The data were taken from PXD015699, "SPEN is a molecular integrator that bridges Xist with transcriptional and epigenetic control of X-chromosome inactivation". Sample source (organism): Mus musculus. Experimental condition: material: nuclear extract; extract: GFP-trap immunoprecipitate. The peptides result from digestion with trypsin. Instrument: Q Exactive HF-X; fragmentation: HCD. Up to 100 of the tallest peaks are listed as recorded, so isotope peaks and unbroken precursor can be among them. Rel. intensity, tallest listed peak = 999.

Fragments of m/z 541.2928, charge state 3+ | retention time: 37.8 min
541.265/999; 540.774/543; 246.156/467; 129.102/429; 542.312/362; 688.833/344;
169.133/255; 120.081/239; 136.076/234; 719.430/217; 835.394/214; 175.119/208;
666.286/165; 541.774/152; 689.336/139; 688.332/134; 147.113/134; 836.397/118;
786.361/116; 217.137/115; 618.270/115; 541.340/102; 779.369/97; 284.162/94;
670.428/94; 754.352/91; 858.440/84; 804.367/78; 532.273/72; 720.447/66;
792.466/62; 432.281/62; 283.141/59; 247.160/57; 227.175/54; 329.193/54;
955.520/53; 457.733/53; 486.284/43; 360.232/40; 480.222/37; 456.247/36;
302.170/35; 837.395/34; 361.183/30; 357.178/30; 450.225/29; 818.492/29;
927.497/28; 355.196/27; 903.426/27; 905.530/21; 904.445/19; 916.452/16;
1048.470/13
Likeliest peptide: KTSEGDVSVTSVSVVK
Probability correct: 90%
Mods: none | Chemical formula: C68H120N18O27 | Intensity explained: 23% | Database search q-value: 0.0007 | From protein: RecQ-like DNA helicase BLM (Blm, O88700) | Position in protein: 40-55 | Organism: Mus musculus | Order taken from the database: K1-D6, T10-V12, S13-V14
Peak assignments: 147.11: y1 | 432.28: y4 | 719.43: y7 | 818.49: y8 | 905.53: y9 | 618.27: b6 | 804.37: b8 | 903.43: b9 | 688.83: b14^2 | 129.10: y1-H2O | 786.36: b8-H2O | 689.34: b14^2 iso1